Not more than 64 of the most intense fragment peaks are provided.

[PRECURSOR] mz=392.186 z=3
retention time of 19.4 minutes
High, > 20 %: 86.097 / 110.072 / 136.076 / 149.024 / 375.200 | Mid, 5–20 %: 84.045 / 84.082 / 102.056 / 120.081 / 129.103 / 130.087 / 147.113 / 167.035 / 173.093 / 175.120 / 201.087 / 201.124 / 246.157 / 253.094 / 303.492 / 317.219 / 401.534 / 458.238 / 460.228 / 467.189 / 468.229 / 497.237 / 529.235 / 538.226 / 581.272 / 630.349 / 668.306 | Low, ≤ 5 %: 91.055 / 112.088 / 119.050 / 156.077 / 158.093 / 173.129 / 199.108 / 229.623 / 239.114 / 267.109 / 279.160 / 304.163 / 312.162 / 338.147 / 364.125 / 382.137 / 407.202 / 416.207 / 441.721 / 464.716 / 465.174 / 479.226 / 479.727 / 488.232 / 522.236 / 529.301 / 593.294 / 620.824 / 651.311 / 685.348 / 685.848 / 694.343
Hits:
* VEDHTM[Oxidation]EGLK | confident
Elemental formula: C48H79N13O19S
Monoisotopic mass: 1173.5336 Da
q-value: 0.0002
Organism: Sparus aurata
Neutral mass: 1173.536 Da
Peak annotations: 84.045: imm(E-H2O), 84.082: imm(K-NH3), 86.097: imm(L/I), 102.056: imm(E), 110.072: imm(H), 129.103: y1-H2O, 130.087: y1-NH3, 147.113: y1, 201.124: a2, 317.219: y3, 364.125: int EDH-H2O, 382.137: int EDH, 407.202: y7-H2O²⁺, 416.207: y7²⁺, 464.716: y8-H2O²⁺, 529.235: y9-H2O²⁺, 529.301: y5-CH4SO, 593.294: y5, 630.349: y6-CH4SO, 694.343: y6

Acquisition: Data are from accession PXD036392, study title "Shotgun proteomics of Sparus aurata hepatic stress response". Species of origin: Sparus aurata. The peptides result from digestion with trypsin. The data come from Q Exactive.